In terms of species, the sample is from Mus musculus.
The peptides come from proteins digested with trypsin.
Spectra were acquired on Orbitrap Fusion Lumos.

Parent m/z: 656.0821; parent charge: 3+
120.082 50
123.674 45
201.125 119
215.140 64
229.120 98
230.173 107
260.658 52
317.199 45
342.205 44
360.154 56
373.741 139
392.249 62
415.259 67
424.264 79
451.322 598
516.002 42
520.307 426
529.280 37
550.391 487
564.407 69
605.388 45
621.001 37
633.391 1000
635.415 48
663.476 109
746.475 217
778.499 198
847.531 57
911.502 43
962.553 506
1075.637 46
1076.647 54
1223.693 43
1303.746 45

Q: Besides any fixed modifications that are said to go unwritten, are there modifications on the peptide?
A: Yes, report a TMTpro tag on the N-terminus and a TMTpro tag on K12.

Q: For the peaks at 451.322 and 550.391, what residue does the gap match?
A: gap=99.069; residue=valine (V); residue mass=99.068

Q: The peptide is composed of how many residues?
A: It contains 12 residues.

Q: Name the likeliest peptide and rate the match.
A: [TMTpro]-SQLITDIIDIVK[TMTpro]
Confidence: highly likely, 90%

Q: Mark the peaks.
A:
  201.125 DI-CO internal
  215.140 IT internal
  229.120 DI internal
  342.205 DII internal
  392.249 b1
  451.322 y1
  520.307 b2
  550.391 y2
  633.391 b3
  663.476 y3
  746.475 b4
  778.499 y4
  847.531 b5
  962.553 b6
  1075.637 b7
  1076.647 b7 M+1
  1303.746 b9

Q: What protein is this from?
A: Membrane-associated phosphatidylinositol transfer protein 2 (Pitpnm2, Q6ZPQ6), residues 134 to 145.

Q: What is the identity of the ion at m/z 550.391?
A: m/z 550.391 is due to y2, that is, the last 2 residues (VK), charge 1+.

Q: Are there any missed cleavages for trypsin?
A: Missed sites: 0.

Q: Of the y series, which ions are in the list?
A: y1, y2, y3 and y4.